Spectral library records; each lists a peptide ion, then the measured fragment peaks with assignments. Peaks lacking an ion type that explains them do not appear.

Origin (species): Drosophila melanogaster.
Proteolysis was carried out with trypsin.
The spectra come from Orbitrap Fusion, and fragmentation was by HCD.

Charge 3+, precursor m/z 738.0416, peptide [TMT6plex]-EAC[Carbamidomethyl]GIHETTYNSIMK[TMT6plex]
mass_to_charge=110.071 intensity=100 id=immonium H / mass_to_charge=136.075 intensity=7 id=immonium Y / mass_to_charge=202.082 intensity=2 id=int. NS / mass_to_charge=230.170 intensity=23 id=intact tag / mass_to_charge=231.097 intensity=1 id=int. ET / mass_to_charge=237.123 intensity=2 id=int. TY-CO / mass_to_charge=239.113 intensity=4 id=int. HE-CO / mass_to_charge=249.098 intensity=4 id=int. HE-H2O / mass_to_charge=265.118 intensity=1 id=int. TY / mass_to_charge=267.108 intensity=8 id=int. HE /
mass_to_charge=278.113 intensity=3 id=int. YN / mass_to_charge=315.165 intensity=1 id=int. NSI / mass_to_charge=331.217 intensity=2 id=a1 / mass_to_charge=347.134 intensity=2 id=int. YNS-H2O / mass_to_charge=350.145 intensity=3 id=int. HET-H2O / mass_to_charge=359.212 intensity=5 id=b1 / mass_to_charge=365.145 intensity=1 id=int. YNS / mass_to_charge=368.155 intensity=2 id=int. HET / mass_to_charge=376.275 intensity=23 id=y1 / mass_to_charge=430.249 intensity=5 id=b2 /
mass_to_charge=440.220 intensity=2 id=b6-H2O^2+ / mass_to_charge=449.225 intensity=31 id=b6^2+ / mass_to_charge=507.316 intensity=32 id=y2 / mass_to_charge=513.747 intensity=21 id=b7^2+ / mass_to_charge=555.265 intensity=10 id=b8-H2O^2+ / mass_to_charge=555.766 intensity=11 id=b8-H2O^2+ isotope / mass_to_charge=562.284 intensity=3 id=a3 / mass_to_charge=564.270 intensity=8 id=b8^2+ / mass_to_charge=590.280 intensity=9 id=b3 / mass_to_charge=605.789 intensity=6 id=b9-H2O^2+ /
mass_to_charge=614.794 intensity=2 id=b9^2+ / mass_to_charge=615.296 intensity=2 id=b9^2+ isotope / mass_to_charge=619.306 intensity=4 id=a4 / mass_to_charge=620.399 intensity=11 id=y3 / mass_to_charge=647.301 intensity=48 id=b4 / mass_to_charge=689.421 intensity=1 id=y4-H2O / mass_to_charge=707.431 intensity=17 id=y4 / mass_to_charge=732.390 intensity=34 id=a5 / mass_to_charge=753.348 intensity=1 id=b11^2+ / mass_to_charge=753.846 intensity=2 id=b11^2+ isotope /
mass_to_charge=760.385 intensity=66 id=b5 / mass_to_charge=804.445 intensity=3 id=y5-NH3 / mass_to_charge=821.474 intensity=15 id=y5 / mass_to_charge=869.450 intensity=3 id=a6 / mass_to_charge=897.444 intensity=7 id=b6 / mass_to_charge=967.518 intensity=1 id=y6-NH3 / mass_to_charge=984.538 intensity=7 id=y6 / mass_to_charge=985.539 intensity=8 id=y6 isotope / mass_to_charge=1026.488 intensity=3 id=b7 / mass_to_charge=1085.586 intensity=5 id=y7 /
mass_to_charge=1186.634 intensity=4 id=y8 / mass_to_charge=1187.637 intensity=4 id=y8 isotope / mass_to_charge=1315.673 intensity=2 id=y9
Confidence: 0.99

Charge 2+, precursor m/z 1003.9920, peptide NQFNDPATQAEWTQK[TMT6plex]
mass_to_charge=120.081 intensity=44 id=immonium F / mass_to_charge=141.102 intensity=10 id=int. PA-CO / mass_to_charge=159.091 intensity=7 id=immonium W / mass_to_charge=169.097 intensity=18 id=int. PA / mass_to_charge=212.102 intensity=4 id=int. TQ-H2O / mass_to_charge=215.113 intensity=7 id=a2 / mass_to_charge=225.098 intensity=4 id=b2-H2O / mass_to_charge=226.082 intensity=58 id=b2-NH3 / mass_to_charge=230.077 intensity=6 id=int. ND / mass_to_charge=230.113 intensity=11 id=int. TQ /
mass_to_charge=230.170 intensity=53 id=intact tag / mass_to_charge=243.108 intensity=100 id=b2 / mass_to_charge=248.139 intensity=3 id=int. QF-CO / mass_to_charge=252.134 intensity=13 id=int. PAT-H2O / mass_to_charge=262.118 intensity=6 id=int. FN / mass_to_charge=270.144 intensity=13 id=int. PAT / mass_to_charge=276.134 intensity=3 id=int. QF / mass_to_charge=283.139 intensity=4 id=int. ATQ-H2O / mass_to_charge=284.123 intensity=8 id=int. DPA / mass_to_charge=301.150 intensity=7 id=int. ATQ /
mass_to_charge=329.145 intensity=5 id=int. QAE / mass_to_charge=372.166 intensity=7 id=b3-H2O / mass_to_charge=373.150 intensity=16 id=b3-NH3 / mass_to_charge=376.275 intensity=57 id=y1 / mass_to_charge=377.145 intensity=12 id=int. FND / mass_to_charge=385.171 intensity=4 id=int. DPAT / mass_to_charge=390.177 intensity=26 id=b3 / mass_to_charge=398.203 intensity=12 id=int. PATQ / mass_to_charge=430.194 intensity=4 id=int. TQAE / mass_to_charge=469.240 intensity=8 id=int. PATQA /
mass_to_charge=486.323 intensity=4 id=y2-H2O / mass_to_charge=487.192 intensity=9 id=b4-NH3 / mass_to_charge=487.306 intensity=8 id=y2-NH3 / mass_to_charge=504.220 intensity=3 id=b4 / mass_to_charge=504.334 intensity=50 id=y2 / mass_to_charge=587.371 intensity=3 id=y3-H2O / mass_to_charge=598.286 intensity=6 id=int. PATQAE / mass_to_charge=602.219 intensity=6 id=b5-NH3 / mass_to_charge=605.381 intensity=74 id=y3 / mass_to_charge=619.246 intensity=4 id=b5 /
mass_to_charge=773.449 intensity=4 id=y4-H2O / mass_to_charge=774.436 intensity=4 id=y4-NH3 / mass_to_charge=791.461 intensity=62 id=y4 / mass_to_charge=902.494 intensity=9 id=y5-H2O / mass_to_charge=920.503 intensity=34 id=y5 / mass_to_charge=991.540 intensity=41 id=y6 / mass_to_charge=1102.580 intensity=10 id=y7-NH3 / mass_to_charge=1119.598 intensity=16 id=y7 / mass_to_charge=1120.602 intensity=20 id=y7 isotope / mass_to_charge=1220.646 intensity=18 id=y8 /
mass_to_charge=1221.648 intensity=23 id=y8 isotope / mass_to_charge=1291.682 intensity=4 id=y9 / mass_to_charge=1370.720 intensity=4 id=y10-H2O / mass_to_charge=1388.735 intensity=24 id=y10
Confidence: 0.99

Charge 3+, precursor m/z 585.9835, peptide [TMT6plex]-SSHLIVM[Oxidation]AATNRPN
mass_to_charge=110.071 intensity=23 id=immonium H / mass_to_charge=219.080 intensity=4 id=int. M[Oxidation]A / mass_to_charge=230.113 intensity=9 id=y2 / mass_to_charge=230.170 intensity=23 id=intact tag / mass_to_charge=247.111 intensity=4 id=int. VM[Oxidation] / mass_to_charge=262.146 intensity=4 id=b3-H2O^2+ / mass_to_charge=271.150 intensity=53 id=b3^2+ / mass_to_charge=317.201 intensity=4 id=b1 / mass_to_charge=327.691 intensity=38 id=b4^2+ / mass_to_charge=384.234 intensity=16 id=b5^2+ /
mass_to_charge=404.233 intensity=18 id=b2 / mass_to_charge=500.255 intensity=3 id=y4 / mass_to_charge=513.298 intensity=17 id=a3 / mass_to_charge=523.284 intensity=6 id=b3-H2O / mass_to_charge=541.292 intensity=100 id=b3 / mass_to_charge=584.276 intensity=5 id=y5-NH3 / mass_to_charge=601.305 intensity=8 id=y5 / mass_to_charge=626.383 intensity=7 id=a4 / mass_to_charge=654.376 intensity=30 id=b4 / mass_to_charge=655.315 intensity=5 id=y6-NH3 /
mass_to_charge=672.341 intensity=12 id=y6 / mass_to_charge=726.353 intensity=9 id=y7-NH3 / mass_to_charge=739.467 intensity=3 id=a5 / mass_to_charge=743.377 intensity=22 id=y7 / mass_to_charge=767.461 intensity=8 id=b5 / mass_to_charge=826.414 intensity=28 id=y8-CH4SO / mass_to_charge=890.415 intensity=6 id=y8 / mass_to_charge=925.482 intensity=26 id=y9-CH4SO / mass_to_charge=1038.570 intensity=4 id=y10-CH4SO
Confidence: 0.99

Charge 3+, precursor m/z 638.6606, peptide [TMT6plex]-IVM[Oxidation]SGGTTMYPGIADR
mass_to_charge=112.087 intensity=5 id=immonium R-NH3 / mass_to_charge=136.076 intensity=65 id=immonium Y / mass_to_charge=141.066 intensity=9 id=int. GT-H2O / mass_to_charge=143.118 intensity=9 id=int. GI-CO / mass_to_charge=155.081 intensity=26 id=int. PG / mass_to_charge=158.092 intensity=22 id=y1-NH3 / mass_to_charge=159.076 intensity=8 id=int. GT / mass_to_charge=171.113 intensity=5 id=int. GI / mass_to_charge=175.119 intensity=77 id=y1 / mass_to_charge=205.100 intensity=4 id=int. TM-CO /
mass_to_charge=230.170 intensity=40 id=intact tag / mass_to_charge=233.095 intensity=5 id=int. TM / mass_to_charge=268.165 intensity=11 id=int. PGI / mass_to_charge=273.119 intensity=5 id=y2-NH3 / mass_to_charge=290.146 intensity=5 id=y2 / mass_to_charge=314.674 intensity=15 id=y6^2+ / mass_to_charge=315.259 intensity=13 id=a1 / mass_to_charge=318.145 intensity=5 id=int. YPG / mass_to_charge=339.202 intensity=6 id=int. PGIA / mass_to_charge=343.254 intensity=29 id=b1 /
mass_to_charge=344.156 intensity=8 id=y3-NH3 / mass_to_charge=361.182 intensity=11 id=y3 / mass_to_charge=414.328 intensity=8 id=a2 / mass_to_charge=442.322 intensity=40 id=b2 / mass_to_charge=454.230 intensity=6 id=int. PGIAD / mass_to_charge=474.264 intensity=11 id=y4 / mass_to_charge=525.360 intensity=9 id=b3-CH4SO / mass_to_charge=531.288 intensity=39 id=y5 / mass_to_charge=589.358 intensity=24 id=b3 / mass_to_charge=611.314 intensity=8 id=y6-NH3 /
mass_to_charge=612.392 intensity=6 id=b4-CH4SO / mass_to_charge=628.340 intensity=100 id=y6 / mass_to_charge=669.414 intensity=10 id=b5-CH4SO / mass_to_charge=676.392 intensity=10 id=b4 / mass_to_charge=726.434 intensity=11 id=b6-CH4SO / mass_to_charge=733.411 intensity=14 id=b5 / mass_to_charge=790.432 intensity=20 id=b6 / mass_to_charge=791.398 intensity=28 id=y7 / mass_to_charge=873.470 intensity=9 id=b7-H2O / mass_to_charge=891.480 intensity=8 id=b7 /
mass_to_charge=922.441 intensity=11 id=y8 / mass_to_charge=928.529 intensity=6 id=b8-CH4SO / mass_to_charge=974.515 intensity=11 id=b8-H2O / mass_to_charge=992.526 intensity=11 id=b8 / mass_to_charge=1023.489 intensity=7 id=y9
Confidence: 0.99